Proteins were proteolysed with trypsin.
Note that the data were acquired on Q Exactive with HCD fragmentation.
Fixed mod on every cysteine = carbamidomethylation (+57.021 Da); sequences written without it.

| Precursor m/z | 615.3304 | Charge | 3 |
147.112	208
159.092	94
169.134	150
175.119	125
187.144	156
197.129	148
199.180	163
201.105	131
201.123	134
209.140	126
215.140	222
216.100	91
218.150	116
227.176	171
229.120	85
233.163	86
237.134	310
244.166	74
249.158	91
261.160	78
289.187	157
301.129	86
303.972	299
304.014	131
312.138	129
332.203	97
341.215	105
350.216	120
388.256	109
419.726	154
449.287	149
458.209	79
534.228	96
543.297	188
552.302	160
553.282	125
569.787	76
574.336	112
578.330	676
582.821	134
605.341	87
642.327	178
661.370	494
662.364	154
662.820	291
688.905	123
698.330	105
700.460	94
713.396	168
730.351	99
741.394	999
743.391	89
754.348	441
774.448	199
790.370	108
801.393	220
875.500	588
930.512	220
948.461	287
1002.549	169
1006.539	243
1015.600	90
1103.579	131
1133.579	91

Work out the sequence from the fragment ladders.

Charge 3+ and m/z 615.3304 put the neutral mass of the precursor at 1842.969 Da.

y series, read from the C-terminus, beginning at water plus a proton (19.018):
y1 147.112: +128.094 = K
y2 218.150: +71.038 = A
y3 289.187: +71.037 = A
y4 388.256: +99.069 = V
y5 574.336: +186.080 = W
y6 661.370: +87.034 = S
y7 774.448: +113.078 = L/I
y8 875.500: +101.052 = T
y9 1006.539: +131.039 = M
Whole peptide (MH+) minus the last y ion: 837.44 = an unresolved gap

The b ladder begins at 1.007 (a proton) and is read from the N-terminus:
b2 237.134: +236.127 = possibly H + V (order not shown)
b3 350.216: +113.082 = L/I
b4 449.287: +99.071 = V
b5 578.330: +129.043 = E
b6 741.394: +163.064 = Y

Given the precursor mass, the b ion at 741.394 and the y ion at 1006.539 break bonds that are 97.05 apart: P

Combined: <236.127>LVEYPMTLSWVAAK. These steps give only the mass of each gap. L = Leu or Ile.

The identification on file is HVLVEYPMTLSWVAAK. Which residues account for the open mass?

HV weighs 236.127, for the gap of 236.127.
Whole peptide: calculated 1842.970 Da, measured 1842.969.

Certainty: very strong, 99%
Identified fragments:
m/z 147.112: y1
m/z 159.092: Imm-W
m/z 187.144: TL-CO internal
m/z 197.129: TL-H2O internal
m/z 201.123: y2-NH3
m/z 209.140: a2
m/z 215.140: TL internal
m/z 218.150: y2
m/z 229.120: VE internal
m/z 237.134: b2
m/z 289.187: y3
m/z 350.216: b3
m/z 388.256: y4
m/z 419.726: b7 2+
m/z 449.287: b4
m/z 543.297: y10-H2O 2+
m/z 552.302: y10 2+
m/z 574.336: y5
m/z 578.330: b5
m/z 661.370: y6
m/z 713.396: a6
m/z 741.394: b6
m/z 774.448: y7
m/z 875.500: y8
m/z 1006.539: y9
Another precursor seems to contribute: DDRFPVAFLAPVM[Oxidation]NLPEEHSR (4+), giving y1 175.119, b4 534.228, b6 730.351, y6 754.348, b7 801.393, b8 948.461